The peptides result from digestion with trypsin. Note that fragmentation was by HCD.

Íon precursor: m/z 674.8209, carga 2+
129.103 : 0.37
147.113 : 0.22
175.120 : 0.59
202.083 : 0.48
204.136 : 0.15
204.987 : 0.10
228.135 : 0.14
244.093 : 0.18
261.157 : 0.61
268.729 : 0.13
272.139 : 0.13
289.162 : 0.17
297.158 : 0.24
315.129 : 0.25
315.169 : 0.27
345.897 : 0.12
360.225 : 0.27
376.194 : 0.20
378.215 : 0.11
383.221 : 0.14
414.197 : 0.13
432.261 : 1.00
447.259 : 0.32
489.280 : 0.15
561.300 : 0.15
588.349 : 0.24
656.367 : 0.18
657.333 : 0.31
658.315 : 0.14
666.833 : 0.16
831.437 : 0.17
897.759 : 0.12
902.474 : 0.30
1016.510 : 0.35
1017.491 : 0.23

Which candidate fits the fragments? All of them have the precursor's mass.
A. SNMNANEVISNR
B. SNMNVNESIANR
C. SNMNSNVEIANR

Answer: A

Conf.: 99%
Annotated peaks: y1 at 175.120, y2 at 289.162, y3 at 376.194, y4 at 489.280, y5 at 588.349, y7 at 831.437, y8 at 902.474, y9 at 1016.510, b2 at 202.083, y2-NH3 at 272.139, internal ISN-H2O at 297.158, internal ANE at 315.129, internal ISN at 315.169, internal ANEV at 414.197